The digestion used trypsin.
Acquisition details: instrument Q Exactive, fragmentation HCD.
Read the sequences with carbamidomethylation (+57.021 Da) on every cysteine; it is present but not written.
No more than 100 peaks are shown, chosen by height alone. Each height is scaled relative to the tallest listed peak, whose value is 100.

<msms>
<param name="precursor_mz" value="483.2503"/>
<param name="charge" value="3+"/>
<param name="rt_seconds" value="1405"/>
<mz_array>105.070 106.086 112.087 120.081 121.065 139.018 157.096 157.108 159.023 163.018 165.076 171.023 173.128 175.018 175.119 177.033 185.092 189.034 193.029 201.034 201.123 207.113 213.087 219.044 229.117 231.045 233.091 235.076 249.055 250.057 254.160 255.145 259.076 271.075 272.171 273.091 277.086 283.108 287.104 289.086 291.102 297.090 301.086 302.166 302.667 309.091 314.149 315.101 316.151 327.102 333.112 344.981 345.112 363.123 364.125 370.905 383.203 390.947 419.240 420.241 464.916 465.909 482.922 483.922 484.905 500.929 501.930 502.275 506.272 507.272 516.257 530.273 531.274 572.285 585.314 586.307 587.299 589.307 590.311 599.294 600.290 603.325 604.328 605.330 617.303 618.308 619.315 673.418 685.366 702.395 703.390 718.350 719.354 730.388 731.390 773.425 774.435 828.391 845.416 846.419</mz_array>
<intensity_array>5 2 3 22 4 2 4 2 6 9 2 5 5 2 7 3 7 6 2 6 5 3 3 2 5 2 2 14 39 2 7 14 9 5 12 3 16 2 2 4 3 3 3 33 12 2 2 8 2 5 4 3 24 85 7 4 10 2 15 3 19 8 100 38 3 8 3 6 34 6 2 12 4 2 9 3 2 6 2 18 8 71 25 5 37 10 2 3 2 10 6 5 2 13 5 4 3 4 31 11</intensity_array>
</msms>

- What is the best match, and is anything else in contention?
  RPEFSLDPSFPR
Assignment confidence: firm, 99%

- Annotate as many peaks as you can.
  imm R-17 112.087; imm F 120.081; int PS-28 157.096; y1-18 157.108; int SL-28 173.128; y1 175.119; int PS 185.092; int SL 201.123; int DP 213.087; int LD 229.117; b2 254.160; y2-17 255.145; y2 272.171; y5^2 302.166; y5^2 iso1 302.667; int SLD 316.151; b3 383.203; y3 419.240; y3 iso1 420.241; a4 502.275; y4 506.272; y4 iso1 507.272; b4 530.273; b4 iso1 531.274; y5-18 585.314; a5 589.307; a5 iso1 590.311; b5-18 599.294; y5 603.325; y5 iso1 604.328; y5 iso2 605.330; b5 617.303; b5 iso1 618.308; b5 iso2 619.315; a6 702.395; y6 718.350; y6 iso1 719.354; b6 730.388; b6 iso1 731.390; b7-17 828.391; b7 845.416; b7 iso1 846.419

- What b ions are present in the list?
  b2, b3, b4, b5, b6 and b7.

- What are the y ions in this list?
  y1, y2, y3, y4, y5 and y6.

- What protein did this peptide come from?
  Probable protein phosphatase 2C 68 (PP2C68, Q84JD5, Arabidopsis thaliana), residues 245 to 256 (shared; other genes: 3).

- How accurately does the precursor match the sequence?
  Error in ppm: +2.4 (calculated m/z 483.2491).